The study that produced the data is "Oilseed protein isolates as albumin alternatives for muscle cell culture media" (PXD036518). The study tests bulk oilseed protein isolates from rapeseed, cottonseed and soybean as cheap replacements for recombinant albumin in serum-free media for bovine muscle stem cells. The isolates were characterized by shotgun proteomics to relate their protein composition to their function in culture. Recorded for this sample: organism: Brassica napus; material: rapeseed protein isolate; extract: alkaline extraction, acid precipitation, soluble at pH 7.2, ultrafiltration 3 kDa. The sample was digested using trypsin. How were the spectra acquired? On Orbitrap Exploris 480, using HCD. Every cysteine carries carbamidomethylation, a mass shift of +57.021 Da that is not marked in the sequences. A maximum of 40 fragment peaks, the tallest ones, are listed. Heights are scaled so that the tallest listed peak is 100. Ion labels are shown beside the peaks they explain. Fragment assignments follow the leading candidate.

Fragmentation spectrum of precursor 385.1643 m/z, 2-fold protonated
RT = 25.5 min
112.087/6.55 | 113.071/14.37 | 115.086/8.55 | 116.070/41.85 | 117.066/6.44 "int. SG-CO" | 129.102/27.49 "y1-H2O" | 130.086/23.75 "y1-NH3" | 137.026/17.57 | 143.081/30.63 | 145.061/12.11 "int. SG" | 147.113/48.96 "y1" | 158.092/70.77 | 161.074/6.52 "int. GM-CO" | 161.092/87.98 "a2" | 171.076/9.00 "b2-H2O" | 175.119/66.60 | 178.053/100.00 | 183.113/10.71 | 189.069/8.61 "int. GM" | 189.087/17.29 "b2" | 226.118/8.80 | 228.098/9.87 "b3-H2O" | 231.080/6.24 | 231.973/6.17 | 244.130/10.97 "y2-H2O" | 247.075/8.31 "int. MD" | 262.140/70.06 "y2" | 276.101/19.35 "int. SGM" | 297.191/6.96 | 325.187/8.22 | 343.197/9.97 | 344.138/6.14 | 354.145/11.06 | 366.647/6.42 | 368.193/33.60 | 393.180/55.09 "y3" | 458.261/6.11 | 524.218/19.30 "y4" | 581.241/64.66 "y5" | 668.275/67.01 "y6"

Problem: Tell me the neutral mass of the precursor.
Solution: Multiplying (m/z − 1.00728) by 2 gives a neutral mass of 768.314 Da.

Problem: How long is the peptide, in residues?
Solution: The peptide is 7 residues long.

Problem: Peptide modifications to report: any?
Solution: None to report.

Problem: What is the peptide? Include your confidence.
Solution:
1) TSGMMDK - near certain, 99%

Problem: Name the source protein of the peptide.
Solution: (rape) hypothetical protein (DARMORV10_A03P32950.1, A0A816WH88, Brassica napus), residues 23 to 29.

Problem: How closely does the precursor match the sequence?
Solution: Using the theoretical m/z of 385.1646, one obtains an error of -0.7 ppm.

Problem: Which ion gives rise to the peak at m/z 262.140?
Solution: You are looking at y2 at m/z 262.140, which corresponds to the last 2 residues (DK), charge 1+.

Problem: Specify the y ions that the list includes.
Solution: y1, y2, y3, y4, y5 and y6.